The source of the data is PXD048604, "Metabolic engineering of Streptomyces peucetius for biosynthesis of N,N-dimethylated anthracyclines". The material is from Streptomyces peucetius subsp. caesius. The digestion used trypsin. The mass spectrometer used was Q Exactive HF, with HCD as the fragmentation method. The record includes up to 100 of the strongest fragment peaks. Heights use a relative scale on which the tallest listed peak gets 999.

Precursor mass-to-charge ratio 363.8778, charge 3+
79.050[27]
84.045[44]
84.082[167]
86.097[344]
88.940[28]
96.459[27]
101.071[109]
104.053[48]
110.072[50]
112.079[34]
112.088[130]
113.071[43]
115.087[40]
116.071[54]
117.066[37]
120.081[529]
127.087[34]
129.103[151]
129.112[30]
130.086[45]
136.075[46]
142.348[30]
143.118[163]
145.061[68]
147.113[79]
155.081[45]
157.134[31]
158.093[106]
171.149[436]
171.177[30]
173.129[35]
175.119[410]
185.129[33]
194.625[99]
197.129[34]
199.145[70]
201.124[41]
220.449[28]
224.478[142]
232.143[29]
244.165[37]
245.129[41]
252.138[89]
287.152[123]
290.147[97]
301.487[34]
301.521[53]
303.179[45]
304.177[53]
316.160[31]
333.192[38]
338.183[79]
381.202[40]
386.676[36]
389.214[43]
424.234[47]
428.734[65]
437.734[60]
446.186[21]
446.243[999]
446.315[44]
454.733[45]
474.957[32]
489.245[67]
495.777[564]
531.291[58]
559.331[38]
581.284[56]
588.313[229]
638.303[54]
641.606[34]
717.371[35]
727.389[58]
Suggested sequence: VVFRGPTGTR
Certainty: confident
PTMs: none | Elemental formula: C48H80N16O13 | Monoisotopic mass: 1088.6091 Da | Explained intensity: 54% | Backbone bonds with an ion: 6 of 9 | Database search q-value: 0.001 | Neutral mass: 1088.612 Da
Interpreted peaks: 175.119 is y1, 333.192 is y3, 531.291 is y5, 588.313 is y6, 446.243 is y8(2+), 495.777 is y9(2+), 199.145 is b2, 559.331 is b5, 158.093 is y1-NH3, 316.160 is y3-NH3, 727.389 is y7-NH3, 437.734 is y8-NH3(2+), 171.149 is a2, 127.087 is int GP-CO, 155.081 is int GP, 304.177 is int FR, 112.088 is immonium R-NH3, 120.081 is immonium F, 129.112 is immonium R